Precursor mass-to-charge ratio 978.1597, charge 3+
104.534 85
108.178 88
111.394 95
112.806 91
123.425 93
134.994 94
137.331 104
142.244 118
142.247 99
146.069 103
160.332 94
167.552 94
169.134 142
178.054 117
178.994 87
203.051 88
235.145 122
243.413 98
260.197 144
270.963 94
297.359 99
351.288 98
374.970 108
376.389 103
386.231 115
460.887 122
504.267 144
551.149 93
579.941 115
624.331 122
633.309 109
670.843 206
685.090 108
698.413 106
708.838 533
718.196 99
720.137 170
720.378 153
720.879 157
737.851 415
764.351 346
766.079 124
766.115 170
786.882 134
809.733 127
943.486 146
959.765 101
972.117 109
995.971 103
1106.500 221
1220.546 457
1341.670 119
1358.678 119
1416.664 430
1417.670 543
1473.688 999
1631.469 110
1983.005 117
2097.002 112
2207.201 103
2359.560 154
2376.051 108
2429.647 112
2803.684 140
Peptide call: DTKKTKLESLSQVGPVNENVMEEDLK as its M+1 isotope 0.50 / DTKKTKLESLSQ(deam)VGPVNENVMEEDLK 0.35
From protein: Zinc finger protein 638 (ZNF638, Q14966); Protein positions: 1815-1840; Precursor neutral mass: 2931.457 Da (M+1 peak)
Identified fragments for the first candidate: [(260.197, "y2"), (504.267, "y4"), (633.309, "y5"), (708.838, "y12²⁺"), (764.351, "y6"), (786.882, "y14²⁺"), (1106.500, "y9"), (1220.546, "y10"), (1416.664, "y12"), (1417.670, "y12 13C"), (1473.688, "y13")]

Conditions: Organism: Homo sapiens. Sample conditions: strain: U2OS; material: cells; method: Q Exactive HF; fraction: F2. Frag. method: HCD.